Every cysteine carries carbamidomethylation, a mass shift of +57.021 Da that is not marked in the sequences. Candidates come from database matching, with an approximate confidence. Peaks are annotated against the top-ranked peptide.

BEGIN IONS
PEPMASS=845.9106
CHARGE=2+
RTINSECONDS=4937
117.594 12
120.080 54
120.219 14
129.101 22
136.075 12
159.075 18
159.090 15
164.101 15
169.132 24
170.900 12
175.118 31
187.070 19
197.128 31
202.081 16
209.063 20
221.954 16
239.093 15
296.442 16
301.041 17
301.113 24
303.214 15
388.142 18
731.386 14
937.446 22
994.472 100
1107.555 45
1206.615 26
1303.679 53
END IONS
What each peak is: 994.472 = y9; 1303.679 = y12; 1107.555 = y10; 197.128 = int PV; 175.118 = y1; 1206.615 = y11; 169.132 = int PV-28; 301.113 = b3; 937.446 = y8; 187.070 = b2; 388.142 = b4; 159.075 = a2; 202.081 = int NS; 159.090 = Imm-W
Assignment: DANSPVIGGWMTSSLR [0.99]
Modifications: none
Elemental formula: C72H115N21O24S
Precursor error: -4.6 ppm
Bonds covered: 8 of 15
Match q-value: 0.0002
Protein's organism: Nitrospira moscoviensis
Stretches of unproven order: D1-A2, G9-L15

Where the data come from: The sample derives from Nitrospira moscoviensis. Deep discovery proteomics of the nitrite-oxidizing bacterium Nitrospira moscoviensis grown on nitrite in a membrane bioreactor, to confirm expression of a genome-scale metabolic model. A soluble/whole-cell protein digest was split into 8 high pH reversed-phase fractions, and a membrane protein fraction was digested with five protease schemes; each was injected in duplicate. Recorded for this sample: run type: fraction series; strain: M-1; genome: NZ_CP011801.1; material: cells; medium: NOB mineral salts medium with nitrite; setting: membrane bioreactor, steady state; extract: soluble protein fraction, high pH reversed-phase fractionated; fraction: high pH fraction 7. The protease used was trypsin. Source instrument: Q Exactive.